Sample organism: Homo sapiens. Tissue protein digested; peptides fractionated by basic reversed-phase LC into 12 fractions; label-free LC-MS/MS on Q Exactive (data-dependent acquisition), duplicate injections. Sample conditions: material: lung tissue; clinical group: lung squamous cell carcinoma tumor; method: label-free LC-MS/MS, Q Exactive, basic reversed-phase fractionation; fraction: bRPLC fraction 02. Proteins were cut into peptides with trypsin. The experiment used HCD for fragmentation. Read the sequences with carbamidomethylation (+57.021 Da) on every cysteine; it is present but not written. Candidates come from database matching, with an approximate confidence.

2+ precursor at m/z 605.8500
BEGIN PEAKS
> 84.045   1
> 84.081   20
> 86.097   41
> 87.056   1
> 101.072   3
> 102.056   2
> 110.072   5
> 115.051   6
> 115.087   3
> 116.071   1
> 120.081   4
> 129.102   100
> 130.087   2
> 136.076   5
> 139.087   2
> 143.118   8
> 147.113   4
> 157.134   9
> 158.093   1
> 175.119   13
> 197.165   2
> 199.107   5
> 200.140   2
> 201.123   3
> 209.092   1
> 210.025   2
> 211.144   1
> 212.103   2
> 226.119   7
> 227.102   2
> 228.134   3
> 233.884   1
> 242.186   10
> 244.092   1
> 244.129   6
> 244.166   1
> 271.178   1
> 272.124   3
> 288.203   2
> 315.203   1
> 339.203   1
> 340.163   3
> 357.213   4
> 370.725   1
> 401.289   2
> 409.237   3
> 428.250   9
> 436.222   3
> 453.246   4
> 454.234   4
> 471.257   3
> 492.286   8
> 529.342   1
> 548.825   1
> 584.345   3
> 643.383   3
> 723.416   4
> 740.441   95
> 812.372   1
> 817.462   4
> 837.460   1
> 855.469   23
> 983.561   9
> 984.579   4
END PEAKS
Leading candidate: (carb)-ALKDPNQLIR, probability 99%
PTMs: carbamylation on the N-terminus | Formula: C52H91N17O16 | Theoretical neutral mass: 1209.6830 Da | Share of listed intensity explained: 58% | Bond coverage: 9 of 9 | Stretches of unproven order: none
Labelled peaks:
Imm-Q-NH3: 84.05
Imm-K-NH3: 84.08
Imm-L/I: 86.10
a1: 87.06
Imm-Q: 101.07
b1: 115.05
y1-NH3: 158.09
y1: 175.12
a2: 200.14
int PN: 212.10
b2: 228.13
int LK: 242.19
int KD: 244.13
y2-NH3: 271.18
y2: 288.20
b3-NH3: 339.20
int PNQ: 340.16
int LKD: 357.21
y6++: 370.73
y3: 401.29
b4-H2O: 453.25
b4-NH3: 454.23
b4: 471.26
y8++: 492.29
y4: 529.34
y9++: 548.83
y5: 643.38
y6-NH3: 723.42
y6: 740.44
y7-H2O: 837.46
y7: 855.47
y8: 983.56